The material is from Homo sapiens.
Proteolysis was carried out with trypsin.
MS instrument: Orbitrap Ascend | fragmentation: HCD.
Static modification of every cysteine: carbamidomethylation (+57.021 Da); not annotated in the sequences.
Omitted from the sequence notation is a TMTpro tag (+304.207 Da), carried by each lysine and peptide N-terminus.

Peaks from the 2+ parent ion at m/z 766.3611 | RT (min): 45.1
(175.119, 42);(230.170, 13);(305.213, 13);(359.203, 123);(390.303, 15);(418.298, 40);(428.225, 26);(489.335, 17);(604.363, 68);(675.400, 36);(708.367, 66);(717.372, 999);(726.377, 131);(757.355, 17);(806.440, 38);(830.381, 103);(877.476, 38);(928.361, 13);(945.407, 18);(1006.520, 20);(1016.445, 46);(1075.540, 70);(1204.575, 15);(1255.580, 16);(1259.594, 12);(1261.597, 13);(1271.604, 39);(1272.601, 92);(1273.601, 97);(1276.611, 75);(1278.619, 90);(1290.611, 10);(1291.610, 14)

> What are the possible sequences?
LADAMAES[Phospho]PSR
Est. probability: 0.99
Not ruled out: n/a

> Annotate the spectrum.
175.119 y1
359.203 y3
928.361 y8
418.298 b1
489.335 b2
604.363 b3
675.400 b4
806.440 b5
877.476 b6
1006.520 b7
428.225 y4-98
830.381 y8-98
945.407 y9-98
1016.445 y10-98
1075.540 b8-98
390.303 a1
717.372 precursor-98(2+)
757.355 precursor-18(2+)
305.213 whole tag

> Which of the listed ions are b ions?
b1, b2, b3, b4, b5, b6 and b7.

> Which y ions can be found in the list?
y1, y3 and y8.